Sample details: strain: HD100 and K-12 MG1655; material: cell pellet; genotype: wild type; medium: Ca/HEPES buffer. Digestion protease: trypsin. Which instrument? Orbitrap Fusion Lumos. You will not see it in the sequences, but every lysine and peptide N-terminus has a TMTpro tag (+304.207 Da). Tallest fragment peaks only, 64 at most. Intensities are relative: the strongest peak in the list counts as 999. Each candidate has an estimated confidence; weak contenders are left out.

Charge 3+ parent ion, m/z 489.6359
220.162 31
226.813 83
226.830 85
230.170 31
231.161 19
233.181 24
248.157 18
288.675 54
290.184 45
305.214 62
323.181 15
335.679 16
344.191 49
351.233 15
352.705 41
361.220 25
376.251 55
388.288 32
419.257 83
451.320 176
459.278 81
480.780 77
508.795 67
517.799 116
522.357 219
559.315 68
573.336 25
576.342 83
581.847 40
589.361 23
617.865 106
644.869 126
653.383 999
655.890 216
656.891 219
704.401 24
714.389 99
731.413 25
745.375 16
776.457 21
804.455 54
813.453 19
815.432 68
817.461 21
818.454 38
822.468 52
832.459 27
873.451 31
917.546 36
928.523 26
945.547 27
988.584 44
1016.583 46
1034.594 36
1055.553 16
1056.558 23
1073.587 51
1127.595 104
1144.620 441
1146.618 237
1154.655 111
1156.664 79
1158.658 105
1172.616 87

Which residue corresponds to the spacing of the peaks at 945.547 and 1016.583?
The observed gap, 71.036, agrees with the residue mass of alanine (A), 71.037.

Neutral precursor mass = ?
(m/z − 1.00728) × 3 = 1465.886 Da.

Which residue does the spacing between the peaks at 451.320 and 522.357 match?
The step is 71.037; alanine (A) has residue mass 71.037 and matches it.

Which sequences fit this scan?
RDQQLAK (99%)

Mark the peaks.
b1^2+ (231.16) | b2^2+ (288.68) | whole tag (305.21) | b3-NH3^2+ (344.19) | b3^2+ (352.71) | y1 (451.32) | b6^2+ (508.80) | y2 (522.36) | b2-NH3 (559.32) | b2 (576.34) | b3 (704.40) | b4-NH3 (815.43) | b4 (832.46) | a5 (917.55) | b5-NH3 (928.52) | b5 (945.55) | y6-H2O (988.58) | b6 (1016.58)

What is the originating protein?
Transcriptional reguator, TetR family (Bd3521, Q6MHM0), residues 102 to 108.

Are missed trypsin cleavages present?
Missed after R1; count 1.

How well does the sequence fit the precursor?
The error is -0.2 ppm, given a calculated m/z of 489.6360.

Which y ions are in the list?
y1 and y2.